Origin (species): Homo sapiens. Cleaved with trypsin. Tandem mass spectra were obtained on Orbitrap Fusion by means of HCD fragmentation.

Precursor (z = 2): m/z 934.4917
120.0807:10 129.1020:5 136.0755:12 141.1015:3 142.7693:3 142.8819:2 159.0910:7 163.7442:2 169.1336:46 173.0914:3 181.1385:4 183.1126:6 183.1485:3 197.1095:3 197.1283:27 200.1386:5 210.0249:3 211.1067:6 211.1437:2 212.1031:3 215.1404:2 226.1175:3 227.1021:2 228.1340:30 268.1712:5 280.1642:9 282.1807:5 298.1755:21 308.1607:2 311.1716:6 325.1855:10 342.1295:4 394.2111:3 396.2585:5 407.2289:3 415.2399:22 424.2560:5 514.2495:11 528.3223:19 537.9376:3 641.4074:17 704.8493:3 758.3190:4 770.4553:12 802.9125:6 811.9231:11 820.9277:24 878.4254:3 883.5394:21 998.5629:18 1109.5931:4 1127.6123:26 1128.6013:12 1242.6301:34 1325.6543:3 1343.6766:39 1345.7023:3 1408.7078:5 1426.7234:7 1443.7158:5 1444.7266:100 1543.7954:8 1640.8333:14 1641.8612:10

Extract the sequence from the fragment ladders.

The precursor m/z of 934.4917 at charge 2+ translates to a neutral mass of 1866.969 Da.

y ladder as read from the C-terminus, with water plus a proton (19.018) as the base:
y1 181.1385: +162.1207 = R(+6.02)
y2 268.1712: +87.0327 = S
y3 415.2399: +147.0687 = F
y4 528.3223: +113.0824 = L/I
y5 641.4074: +113.0851 = L/I
y6 770.4553: +129.0479 = E
y7 883.5394: +113.0841 = L/I
y8 998.5629: +115.0235 = D
y9 1127.6123: +129.0494 = E
y10 1242.6301: +115.0178 = D
y11 1343.6766: +101.0465 = T
y12 1444.7266: +101.0500 = T
y13 1543.7954: +99.0688 = V
y14 1640.8333: +97.0379 = P
From the final y ion to the full peptide (MH+): 227.14 = a gap (could be A + R, or L/I + N, or Q + V, in either order)

b ions: N-terminus first, starting mass one proton (1.007):
b2 228.1340: +227.1267 = a gap (could be A + R, or L/I + N, or Q + V, in either order)
b3 325.1855: +97.0515 = P
b4 424.2560: +99.0705 = V

These steps get as far as [gap 227.1267]PVTTDEDLELLFSR(+6), leaving the gaps open. Each L may be isoleucine.

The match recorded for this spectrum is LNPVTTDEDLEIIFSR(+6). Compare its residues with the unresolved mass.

Gap 227.1267 -> LN (227.127)
Calculated mass 1866.967 Da; observed 1866.969 Da.

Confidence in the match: firm
Peak annotations:
181.1385: y1
268.1712: y2
415.2399: y3
528.3223: y4
641.4074: y5
770.4553: y6
883.5394: y7
998.5629: y8
1127.6123: y9
1242.6301: y10
1343.6766: y11
1444.7266: y12
1543.7954: y13
1640.8333: y14
820.9277: y14²⁺
228.1340: b2
325.1855: b3
424.2560: b4
1109.5931: y9-H2O
1426.7234: y12-H2O
811.9231: y14-H2O²⁺
211.1067: b2-NH3
308.1607: b3-NH3
407.2289: b4-NH3
200.1386: a2
396.2585: a4
169.1336: internal-PV-CO
197.1283: internal-PV
212.1031: internal-NP
280.1642: internal-PVT-H2O
298.1755: internal-PVT
311.1716: internal-NPV
514.2495: internal-PVTTD
120.0807: imm. F